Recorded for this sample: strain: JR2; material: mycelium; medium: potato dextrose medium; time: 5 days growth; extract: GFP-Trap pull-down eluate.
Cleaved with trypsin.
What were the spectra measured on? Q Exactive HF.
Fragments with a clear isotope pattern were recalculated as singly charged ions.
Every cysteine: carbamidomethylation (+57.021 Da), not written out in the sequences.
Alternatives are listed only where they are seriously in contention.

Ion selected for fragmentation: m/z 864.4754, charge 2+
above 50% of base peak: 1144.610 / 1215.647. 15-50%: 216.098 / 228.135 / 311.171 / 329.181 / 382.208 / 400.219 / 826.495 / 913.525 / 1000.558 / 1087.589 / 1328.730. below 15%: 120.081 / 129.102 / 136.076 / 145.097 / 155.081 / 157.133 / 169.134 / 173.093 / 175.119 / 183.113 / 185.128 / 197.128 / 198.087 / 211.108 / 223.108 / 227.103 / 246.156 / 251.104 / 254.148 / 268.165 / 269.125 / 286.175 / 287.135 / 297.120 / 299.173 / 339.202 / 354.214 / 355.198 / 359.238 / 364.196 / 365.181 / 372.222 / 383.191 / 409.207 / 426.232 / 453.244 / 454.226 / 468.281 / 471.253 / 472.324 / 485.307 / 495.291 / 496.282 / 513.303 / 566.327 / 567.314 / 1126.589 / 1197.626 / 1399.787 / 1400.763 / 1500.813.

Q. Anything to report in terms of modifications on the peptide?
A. None.

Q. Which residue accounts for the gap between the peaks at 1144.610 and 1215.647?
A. The gap comes to 71.037. The residue that fits is alanine (A), residue mass 71.037.

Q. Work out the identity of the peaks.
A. 175.119 -> y1 +R, 246.156 -> y2 +A, 359.238 -> y3 +L, 472.324 -> y4 +L, 826.495 -> y7 +PAW, 913.525 -> y8 +S, 1000.558 -> y9 +S, 1087.589 -> y10 +S, 1144.610 -> y11 +G, 1215.647 -> y12 +A, 1328.730 -> y13 +L, 1500.813 -> y15 +TA, 228.135 -> b2 +LN, 329.181 -> b3 +T, 400.219 -> b4 +A, 513.303 -> b5 +L, 211.108 -> b2-NH3, 311.171 -> b3-H2O, 382.208 -> b4-H2O, 383.191 -> b4-NH3, 495.291 -> b5-H2O, 566.327 -> b6-H2O, 567.314 -> b6-NH3, 372.222 -> a4, 485.307 -> a5, 145.097 -> TA-CO internal, 155.081 -> TA-H2O internal, 157.133 -> AL-CO internal, 173.093 -> TA internal, 185.128 -> AL internal, 198.087 -> NT-H2O internal, 216.098 -> NT internal, 268.165 -> TAL-H2O internal, 269.125 -> NTA-H2O internal, 286.175 -> TAL internal, 287.135 -> NTA internal

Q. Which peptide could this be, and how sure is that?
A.
1. LNTALAGSSSPAWLLAR	0.98

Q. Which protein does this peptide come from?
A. Uncharacterized protein (BJF96_g9343, A0AA45AHW3), residues 25 to 41; the same sequence is also encoded elsewhere (other genes: 1).